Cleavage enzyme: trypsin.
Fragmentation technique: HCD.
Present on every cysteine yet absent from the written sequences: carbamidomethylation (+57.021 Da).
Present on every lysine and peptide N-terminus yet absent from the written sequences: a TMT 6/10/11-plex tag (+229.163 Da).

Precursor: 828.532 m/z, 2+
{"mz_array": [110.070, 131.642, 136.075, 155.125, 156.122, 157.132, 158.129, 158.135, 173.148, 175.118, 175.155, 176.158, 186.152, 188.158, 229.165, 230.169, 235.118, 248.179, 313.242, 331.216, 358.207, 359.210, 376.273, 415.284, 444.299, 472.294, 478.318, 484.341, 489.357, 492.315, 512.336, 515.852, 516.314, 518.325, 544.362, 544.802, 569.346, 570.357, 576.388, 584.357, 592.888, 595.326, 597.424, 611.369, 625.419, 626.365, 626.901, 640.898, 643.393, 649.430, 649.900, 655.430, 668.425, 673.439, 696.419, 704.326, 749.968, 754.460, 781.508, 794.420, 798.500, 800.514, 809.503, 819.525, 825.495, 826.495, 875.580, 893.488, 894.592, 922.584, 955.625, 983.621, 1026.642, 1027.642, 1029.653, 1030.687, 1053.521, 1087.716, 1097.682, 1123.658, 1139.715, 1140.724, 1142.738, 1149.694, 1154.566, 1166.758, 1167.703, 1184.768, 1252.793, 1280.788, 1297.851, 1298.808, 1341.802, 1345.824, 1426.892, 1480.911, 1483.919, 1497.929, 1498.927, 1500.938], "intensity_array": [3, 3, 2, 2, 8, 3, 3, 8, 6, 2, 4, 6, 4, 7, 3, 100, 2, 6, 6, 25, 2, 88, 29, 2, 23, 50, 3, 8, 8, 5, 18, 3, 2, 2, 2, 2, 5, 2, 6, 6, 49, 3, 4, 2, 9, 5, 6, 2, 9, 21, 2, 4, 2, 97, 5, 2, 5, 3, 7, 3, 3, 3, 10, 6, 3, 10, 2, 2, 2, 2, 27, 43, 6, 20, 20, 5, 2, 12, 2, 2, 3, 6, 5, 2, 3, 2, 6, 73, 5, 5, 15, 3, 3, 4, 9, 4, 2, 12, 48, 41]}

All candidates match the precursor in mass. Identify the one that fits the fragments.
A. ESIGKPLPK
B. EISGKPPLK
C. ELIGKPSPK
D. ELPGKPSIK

Choice D, ELPGKPSIK. Matched b and y ions by option: 6 for A, 12 for B, 9 for C and 22 for D.

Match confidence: 99%
Ions assigned: [(230.169, "cleaved tag"), (673.439, "y4"), (359.210, "b1"), (1184.768, "y7"), (472.294, "b2"), (592.888, "y7^2+"), (983.621, "b5"), (376.273, "y1"), (955.625, "a5"), (331.216, "a1"), (444.299, "a2"), (649.430, "y8^2+"), (512.336, "int. PGK"), (1297.851, "y8"), (1087.716, "y6"), (809.503, "int. PGKPSI"), (625.419, "int. LPGK"), (489.357, "y2"), (1167.703, "b7"), (576.388, "y3"), (819.525, "parent-H2O^2+"), (584.357, "b7^2+"), (626.365, "b4"), (492.315, "b5^2+"), (1030.687, "y5"), (1280.788, "b8"), (696.419, "int. PGKPS"), (1252.793, "a8"), (569.346, "b3"), (655.430, "y4-H2O"), (1139.715, "a7"), (515.852, "y5^2+"), (544.362, "y6^2+"), (640.898, "b8^2+"), (415.284, "int. GK"), (1149.694, "b7-H2O"), (1166.758, "y7-H2O")]